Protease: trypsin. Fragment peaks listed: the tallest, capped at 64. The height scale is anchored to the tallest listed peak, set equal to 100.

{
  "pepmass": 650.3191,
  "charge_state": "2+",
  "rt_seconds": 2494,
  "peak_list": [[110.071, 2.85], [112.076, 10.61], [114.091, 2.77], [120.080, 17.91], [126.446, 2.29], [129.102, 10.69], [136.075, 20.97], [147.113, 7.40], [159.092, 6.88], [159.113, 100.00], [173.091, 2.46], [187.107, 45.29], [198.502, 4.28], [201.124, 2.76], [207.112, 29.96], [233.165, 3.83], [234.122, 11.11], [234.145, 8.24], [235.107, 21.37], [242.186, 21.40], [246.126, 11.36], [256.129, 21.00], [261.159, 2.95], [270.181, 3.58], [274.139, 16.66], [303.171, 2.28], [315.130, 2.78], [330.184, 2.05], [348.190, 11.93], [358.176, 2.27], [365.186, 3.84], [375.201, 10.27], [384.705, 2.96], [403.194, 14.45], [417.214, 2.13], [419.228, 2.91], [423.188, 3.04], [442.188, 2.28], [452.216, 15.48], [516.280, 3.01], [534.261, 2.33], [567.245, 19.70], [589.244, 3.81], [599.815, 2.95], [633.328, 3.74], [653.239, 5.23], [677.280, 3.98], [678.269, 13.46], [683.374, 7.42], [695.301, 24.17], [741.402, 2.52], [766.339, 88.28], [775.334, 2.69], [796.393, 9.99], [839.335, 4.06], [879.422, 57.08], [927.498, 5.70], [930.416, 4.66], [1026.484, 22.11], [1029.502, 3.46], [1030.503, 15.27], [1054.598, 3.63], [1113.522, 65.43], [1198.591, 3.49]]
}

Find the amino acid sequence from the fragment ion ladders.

Precursor at m/z 650.3191 and 2+, hence neutral mass 1298.624 Da.

We read the y series from the C-terminus, starting from water plus a proton (19.018):
y1 147.113: +128.095 = K
y2 234.145: +87.032 = S
y3 365.186: +131.041 = M
y4 452.216: +87.030 = S
y5 567.245: +115.029 = D
y6 695.301: +128.056 = Q
y7 766.339: +71.038 = A
y8 879.422: +113.083 = L/I
y9 1026.484: +147.062 = F
y10 1113.522: +87.038 = S
Whole peptide (MH+) minus the last y ion: 186.11 = a gap (could be S + V, in either order)

b ladder (N-terminus first), start = proton (1.007):
b2 187.107: +186.100 = a gap (could be S + V, in either order)
b3 274.139: +87.032 = S

These singly charged ions give only part of the sequence: [186.100 Da]SFLAQDSMSK. L stands for leucine or isoleucine, which have the same mass.

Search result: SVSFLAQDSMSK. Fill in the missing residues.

SV weighs 186.100, for the gap of 186.100.
The whole peptide comes to 1298.618 Da, against 1298.624 measured.

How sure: 99%
Marked peaks: 120.080 (F immonium), 129.102 (y1-H2O), 147.113 (y1), 159.113 (a2), 187.107 (b2), 207.112 (internal SF-CO), 233.165 (internal FL-CO), 234.145 (y2), 235.107 (internal SF), 256.129 (b3-H2O), 261.159 (internal FL), 274.139 (b3), 315.130 (internal AQD), 348.190 (internal SFL), 365.186 (y3), 403.194 (b4-H2O), 419.228 (internal SFLA), 452.216 (y4), 516.280 (b5-H2O), 567.245 (y5), 678.269 (y6-NH3), 695.301 (y6), 766.339 (y7), 879.422 (y8), 1026.484 (y9), 1113.522 (y10)